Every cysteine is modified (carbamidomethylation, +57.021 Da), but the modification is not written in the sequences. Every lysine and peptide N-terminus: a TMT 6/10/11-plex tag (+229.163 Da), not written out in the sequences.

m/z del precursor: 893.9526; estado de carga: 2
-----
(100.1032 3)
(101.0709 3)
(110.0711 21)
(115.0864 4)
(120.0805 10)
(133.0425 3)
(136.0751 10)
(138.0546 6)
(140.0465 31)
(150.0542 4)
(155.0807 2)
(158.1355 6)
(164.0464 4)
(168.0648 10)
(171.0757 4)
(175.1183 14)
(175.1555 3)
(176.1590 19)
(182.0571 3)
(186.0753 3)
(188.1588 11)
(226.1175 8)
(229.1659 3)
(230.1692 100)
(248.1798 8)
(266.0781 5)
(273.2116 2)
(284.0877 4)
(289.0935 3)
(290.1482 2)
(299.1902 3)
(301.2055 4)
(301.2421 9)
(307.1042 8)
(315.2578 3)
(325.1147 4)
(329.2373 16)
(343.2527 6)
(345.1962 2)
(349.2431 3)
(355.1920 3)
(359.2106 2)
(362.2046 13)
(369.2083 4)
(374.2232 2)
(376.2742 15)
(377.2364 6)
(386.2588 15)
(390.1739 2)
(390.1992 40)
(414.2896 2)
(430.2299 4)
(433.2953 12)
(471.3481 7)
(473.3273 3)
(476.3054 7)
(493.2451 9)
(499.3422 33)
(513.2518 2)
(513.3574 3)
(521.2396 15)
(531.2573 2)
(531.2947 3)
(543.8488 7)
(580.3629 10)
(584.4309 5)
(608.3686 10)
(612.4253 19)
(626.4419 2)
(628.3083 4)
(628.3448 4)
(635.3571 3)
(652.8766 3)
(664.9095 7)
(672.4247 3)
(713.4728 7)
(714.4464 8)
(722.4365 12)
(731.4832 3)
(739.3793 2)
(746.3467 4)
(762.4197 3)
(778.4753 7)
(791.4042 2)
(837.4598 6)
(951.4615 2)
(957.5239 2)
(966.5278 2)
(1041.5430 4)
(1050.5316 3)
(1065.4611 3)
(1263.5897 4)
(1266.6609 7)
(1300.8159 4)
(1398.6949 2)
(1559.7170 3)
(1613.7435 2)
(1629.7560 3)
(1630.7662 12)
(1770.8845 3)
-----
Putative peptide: CMPQFGN[Deamidated]AAFGK (99%)
PTMs: deamidation on N7 | Share of listed intensity explained: 35% | Protein match: Laminin subunit gamma-1 (NEMVEDRAFT_v1g119462, A7SIF3) | Order taken from the database: P3-Q4, F5-G6
Matched peaks: intact tag = 230.17, b1+ = 390.20, y1+ = 376.27, b2+ = 521.24, a1+ = 362.20, y5+ = 722.44, y2+ = 433.30, imm. F = 120.08, y3+ = 580.36, a2+ = 493.25, y10+ = 1266.66, y6+ = 837.46, b4+ = 746.35, y8+ = 1041.54, imm. Q = 101.07, b7+ = 1065.46, imm. C(cam) = 133.04, internal AAF = 290.15

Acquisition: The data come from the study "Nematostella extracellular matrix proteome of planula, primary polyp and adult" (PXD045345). The sample material stems from Nematostella vectensis. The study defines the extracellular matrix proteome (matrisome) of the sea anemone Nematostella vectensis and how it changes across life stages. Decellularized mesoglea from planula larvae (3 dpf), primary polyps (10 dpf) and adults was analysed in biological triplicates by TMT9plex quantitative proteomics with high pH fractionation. Mesoglea decellularized with N-lauryl-sarcosinate and water washes; proteins solubilized in 1 M DTT at 90 °C, TCA precipitated, SP3 trypsin digestion, TMT10plex labelling pooled as TMT9plex, offline high pH RP fractionation, LC-MS/MS on Q Exactive. Conditions of this sample: material: decellularized mesoglea (extracellular matrix). Proteins were digested with trypsin. Acquired on Q Exactive.